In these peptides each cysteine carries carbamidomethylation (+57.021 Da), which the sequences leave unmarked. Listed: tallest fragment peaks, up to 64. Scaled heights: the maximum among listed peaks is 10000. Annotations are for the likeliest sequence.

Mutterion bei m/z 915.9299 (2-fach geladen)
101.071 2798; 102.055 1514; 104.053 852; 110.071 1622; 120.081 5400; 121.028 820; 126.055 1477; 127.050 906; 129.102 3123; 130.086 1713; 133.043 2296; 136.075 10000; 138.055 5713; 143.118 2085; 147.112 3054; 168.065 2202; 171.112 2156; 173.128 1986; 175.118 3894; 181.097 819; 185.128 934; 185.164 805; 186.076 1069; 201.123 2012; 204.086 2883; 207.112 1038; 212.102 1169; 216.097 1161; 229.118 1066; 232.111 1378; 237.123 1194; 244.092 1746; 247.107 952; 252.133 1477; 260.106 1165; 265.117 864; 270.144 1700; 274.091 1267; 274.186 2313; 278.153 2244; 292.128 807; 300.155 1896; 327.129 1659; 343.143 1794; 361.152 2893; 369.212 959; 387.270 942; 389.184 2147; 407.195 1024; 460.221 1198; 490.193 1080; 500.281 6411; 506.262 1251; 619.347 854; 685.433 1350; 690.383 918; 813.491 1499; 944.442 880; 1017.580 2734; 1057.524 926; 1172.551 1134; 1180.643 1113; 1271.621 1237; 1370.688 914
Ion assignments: immonium Y 136.075 | y1-H2O 129.102 | y1 147.112 | immonium Q 101.071 | y2 278.153 | y3-H2O 389.184 | int(DIA) 300.155 | int(N[Deamidated]GA) 244.092 | y1-NH3 130.086 | immonium E 102.055 | y4 506.262 | b5-H2O 490.193 | y3 407.195 | y6 690.383 | y5 619.347 | immonium M 104.053
Candidates: {"YN[Deamidated]GATYQNDIALVEMK": "85%"}
Elemental formula: C80H123N19O28S; Bond coverage: 6 of 15; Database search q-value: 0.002; Protein: Complement factor I (Cfi, Q9WUW3); Order not shown by the fragments: Y1-I10

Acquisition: Organism(s): Rattus norvegicus. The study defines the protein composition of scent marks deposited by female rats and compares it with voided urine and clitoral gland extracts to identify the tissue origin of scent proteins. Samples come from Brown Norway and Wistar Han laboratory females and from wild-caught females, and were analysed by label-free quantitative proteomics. Recorded for this sample: method: nanoLC-MS/MS, data-dependent acquisition, label-free. The digestion used trypsin.